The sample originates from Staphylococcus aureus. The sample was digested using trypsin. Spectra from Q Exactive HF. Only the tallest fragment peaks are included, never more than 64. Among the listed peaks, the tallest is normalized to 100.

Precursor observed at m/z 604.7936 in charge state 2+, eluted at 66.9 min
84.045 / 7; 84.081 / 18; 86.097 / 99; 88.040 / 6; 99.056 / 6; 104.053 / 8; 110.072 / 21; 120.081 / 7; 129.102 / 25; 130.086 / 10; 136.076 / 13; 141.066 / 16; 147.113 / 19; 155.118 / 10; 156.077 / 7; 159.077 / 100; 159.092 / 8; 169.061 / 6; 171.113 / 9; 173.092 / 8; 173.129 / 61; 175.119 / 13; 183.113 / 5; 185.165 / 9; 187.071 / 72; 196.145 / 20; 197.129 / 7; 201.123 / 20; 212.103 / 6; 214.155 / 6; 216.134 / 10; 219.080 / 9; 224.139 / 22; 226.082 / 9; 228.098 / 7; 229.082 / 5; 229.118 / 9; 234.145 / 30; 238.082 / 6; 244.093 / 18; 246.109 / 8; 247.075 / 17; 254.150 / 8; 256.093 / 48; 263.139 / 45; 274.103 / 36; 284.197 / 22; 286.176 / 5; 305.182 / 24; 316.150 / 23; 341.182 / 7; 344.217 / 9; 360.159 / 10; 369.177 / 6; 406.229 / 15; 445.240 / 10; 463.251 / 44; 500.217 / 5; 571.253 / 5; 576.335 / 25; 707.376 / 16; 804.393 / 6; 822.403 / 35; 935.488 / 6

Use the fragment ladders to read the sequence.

Precursor neutral mass is 1207.573 Da (m/z 604.7936, charge state 2+).

y series from the C-terminal end, starting value H2O + H+ (19.018):
y1 147.113: +128.095 = K
y2 234.145: +87.032 = S
y3 305.182: +71.037 = A
y4 406.229: +101.047 = T
y5 463.251: +57.022 = G
y6 576.335: +113.084 = L/I
y7 707.376: +131.041 = M
y8 822.403: +115.027 = D
y9 935.488: +113.085 = L/I
Final y -> MH+: 273.09 = a gap that could be S + W

b series (read from the N-terminus; start 1.007, a proton):
b? 187.071: +186.064 = a gap that could be W, or A + D, or E + G
b? 274.103: +87.032 = S

That gives <gap 186.064>SLDMLGTASK; these steps do not settle the rest. I and L are not distinguished.

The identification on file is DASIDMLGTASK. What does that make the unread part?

- DA: calculated 186.064, observed 186.064
Total: 1207.575 Da calculated, 1207.573 Da from the precursor.

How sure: near certain
Identified fragments:
84.081 → K-NH3 immonium
86.097 → L/I immonium
88.040 → a1
104.053 → M immonium
129.102 → y1-H2O
130.086 → y1-NH3
147.113 → y1
159.077 → a2
169.061 → b2-H2O
171.113 → internal LG
173.092 → internal TA
173.129 → internal SI-CO
183.113 → internal SI-H2O
187.071 → b2
201.123 → internal SI
216.134 → y2-H2O
219.080 → internal DM-CO
229.118 → internal ID
234.145 → y2
246.109 → a3
247.075 → internal DM
256.093 → b3-H2O
274.103 → b3
305.182 → y3
316.150 → internal SID
360.159 → internal IDM
369.177 → b4-H2O
406.229 → y4
445.240 → y5-H2O
463.251 → y5
576.335 → y6
707.376 → y7
804.393 → y8-H2O
822.403 → y8
935.488 → y9